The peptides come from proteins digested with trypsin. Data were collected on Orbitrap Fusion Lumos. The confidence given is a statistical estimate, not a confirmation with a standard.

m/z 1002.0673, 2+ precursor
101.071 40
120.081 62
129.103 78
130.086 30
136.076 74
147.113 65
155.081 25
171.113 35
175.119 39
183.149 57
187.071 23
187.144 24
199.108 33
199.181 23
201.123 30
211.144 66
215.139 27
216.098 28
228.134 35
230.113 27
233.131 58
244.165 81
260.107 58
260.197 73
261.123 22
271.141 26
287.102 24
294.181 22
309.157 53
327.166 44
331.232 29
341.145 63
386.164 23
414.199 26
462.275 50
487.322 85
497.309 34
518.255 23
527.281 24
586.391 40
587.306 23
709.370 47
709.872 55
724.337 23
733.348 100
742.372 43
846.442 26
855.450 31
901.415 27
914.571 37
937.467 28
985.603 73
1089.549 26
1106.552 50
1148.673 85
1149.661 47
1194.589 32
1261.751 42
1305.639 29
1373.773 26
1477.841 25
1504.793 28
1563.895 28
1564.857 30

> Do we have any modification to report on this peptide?
No, none to report.

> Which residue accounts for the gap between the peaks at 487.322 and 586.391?
The separation is 99.069, consistent with valine (V) at residue mass 99.068.

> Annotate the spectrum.
y1 147.113, y2 260.197, y4 487.322, y5 586.391, y8 914.571, y9 985.603, y10 1148.673, y11 1261.751, b2 211.144, b5 527.281, b7 742.372, b8 855.450, b10 1089.549, y1-18 129.103, y1-17 130.086, b3-18 294.181, a2 183.149, int(PTQ-18) 309.157, int(PTQ) 327.166, int(PTQS) 414.199, immonium Q 101.071, immonium Y 136.076

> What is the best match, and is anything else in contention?
LPTQSSQLYATNLVNLLK
Estimated confidence: high, 99%
Could also be: none found

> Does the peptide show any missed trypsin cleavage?
Missed sites: 0.